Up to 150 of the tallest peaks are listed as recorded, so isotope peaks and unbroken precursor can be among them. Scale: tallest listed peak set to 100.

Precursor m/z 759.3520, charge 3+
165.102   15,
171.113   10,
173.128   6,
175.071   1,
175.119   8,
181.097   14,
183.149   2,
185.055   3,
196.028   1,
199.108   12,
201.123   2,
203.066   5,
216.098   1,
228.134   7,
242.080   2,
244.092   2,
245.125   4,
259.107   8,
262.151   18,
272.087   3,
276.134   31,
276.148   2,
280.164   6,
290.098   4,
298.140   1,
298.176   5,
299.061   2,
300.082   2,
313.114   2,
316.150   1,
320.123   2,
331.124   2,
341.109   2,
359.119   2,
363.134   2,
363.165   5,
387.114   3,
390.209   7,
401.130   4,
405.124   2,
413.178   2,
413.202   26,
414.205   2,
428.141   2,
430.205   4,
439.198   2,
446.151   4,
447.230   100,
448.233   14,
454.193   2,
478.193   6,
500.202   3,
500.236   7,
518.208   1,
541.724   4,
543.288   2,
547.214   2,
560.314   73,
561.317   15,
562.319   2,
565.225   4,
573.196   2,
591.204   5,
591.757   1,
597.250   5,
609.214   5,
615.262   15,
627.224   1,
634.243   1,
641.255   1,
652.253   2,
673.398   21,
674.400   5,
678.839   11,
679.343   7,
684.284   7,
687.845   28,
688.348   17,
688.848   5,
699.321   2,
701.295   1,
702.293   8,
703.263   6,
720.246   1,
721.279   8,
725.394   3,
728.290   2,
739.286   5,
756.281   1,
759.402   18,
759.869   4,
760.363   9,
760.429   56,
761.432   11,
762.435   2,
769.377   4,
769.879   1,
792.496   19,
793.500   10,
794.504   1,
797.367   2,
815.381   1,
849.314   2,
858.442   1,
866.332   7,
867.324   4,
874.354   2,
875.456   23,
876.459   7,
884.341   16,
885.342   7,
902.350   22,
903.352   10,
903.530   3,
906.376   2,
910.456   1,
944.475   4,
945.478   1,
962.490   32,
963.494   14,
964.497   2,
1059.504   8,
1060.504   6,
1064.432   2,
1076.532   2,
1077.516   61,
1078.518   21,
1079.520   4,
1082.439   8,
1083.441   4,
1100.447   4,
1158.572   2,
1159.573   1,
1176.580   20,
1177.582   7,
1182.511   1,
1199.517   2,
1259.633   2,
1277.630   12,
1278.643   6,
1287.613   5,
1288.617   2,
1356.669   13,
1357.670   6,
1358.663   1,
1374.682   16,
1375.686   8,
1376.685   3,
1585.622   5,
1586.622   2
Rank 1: FQSDSSSYPTVDSN[Deamidated]SLLGQSR
Confidence: confident
Chemical formula: C95H146N26O39
Calculated monoisotopic mass: 2275.0240 Da
Precursor error: +4.4 ppm
Protein match: Serine/arginine repetitive matrix protein 2 (SRRM2, Q9UQ35)
Location: 1138-1158
Organism: Homo sapiens
Precursor neutral mass: 2275.034 Da
Ion assignments: 171.113 is int. LG | 173.128 is int. TV-CO | 175.071 is int. SS | 175.119 is y1 | 181.097 is int. PT-H2O | 185.055 is int. SD-H2O | 199.108 is int. PT | 201.123 is int. TV | 203.066 is int. SD | 216.098 is int. QS | 245.125 is y2-NH3 | 259.107 is b2-NH3 | 262.151 is y2 | 272.087 is int. SDS-H2O | 276.134 is b2 | 280.164 is int. PTV-H2O | 290.098 is int. SDS | 298.140 is int. TVD-H2O | 298.176 is int. PTV | 313.114 is int. QSD-H2O | 316.150 is int. TVD | 331.124 is int. QSD | 363.165 is b3 | 390.209 is y3 | 405.124 is int. DSN[Deamidated]S | 413.202 is int. PTVD | 414.205 is int. PTVD iso1 | 430.205 is y4-NH3 | 447.230 is y4 | 448.233 is y4 iso1 | 478.193 is b4 | 500.236 is int. PTVDS | 543.288 is y5-NH3 | 547.214 is b5-H2O | 560.314 is y5 | 561.317 is y5 iso1 | 562.319 is y5 iso2 | 565.225 is b5 | 615.262 is int. PTVDSN[Deamidated] | 634.243 is b6-H2O | 652.253 is b6 | 673.398 is y6 | 674.400 is y6 iso1 | 678.839 is y13-H2O++ | 679.343 is y13-H2O++ iso1 | 687.845 is y13++ | 688.348 is y13++ iso1 | 688.848 is y13++ iso2 | 721.279 is b7-H2O | 739.286 is b7 | 769.377 is y14++ | 769.879 is y14++ iso1 | 874.354 is a8 | 875.456 is y8 | 876.459 is y8 iso1 | 884.341 is b8-H2O | 885.342 is b8-H2O iso1 | 902.350 is b8 | 903.352 is b8 iso1 | 944.475 is y9-H2O | 945.478 is y9-H2O iso1 | 962.490 is y9 | 963.494 is y9 iso1 | 964.497 is y9 iso2 | 1059.504 is y10-H2O | 1060.504 is y10-H2O iso1 | 1077.516 is y10 | 1078.518 is y10 iso1 | 1079.520 is y10 iso2 | 1082.439 is b10-H2O | 1083.441 is b10-H2O iso1 | 1100.447 is b10 | 1158.572 is y11-H2O | 1159.573 is y11-H2O iso1 | 1176.580 is y11 | 1177.582 is y11 iso1 | 1199.517 is b11 | 1277.630 is y12 | 1278.643 is y12 iso1 | 1356.669 is y13-H2O | 1357.670 is y13-H2O iso1 | 1358.663 is y13-H2O iso2 | 1374.682 is y13 | 1375.686 is y13 iso1 | 1376.685 is y13 iso2 | 1585.622 is b15-H2O | 1586.622 is b15-H2O iso1

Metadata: organism=Homo sapiens. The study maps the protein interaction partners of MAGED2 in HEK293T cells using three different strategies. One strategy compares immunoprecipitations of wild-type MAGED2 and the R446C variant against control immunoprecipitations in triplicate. Sample details: strain: HEK293T; material: cells. The proteins were cleaved with trypsin. Peptides were fragmented with HCD.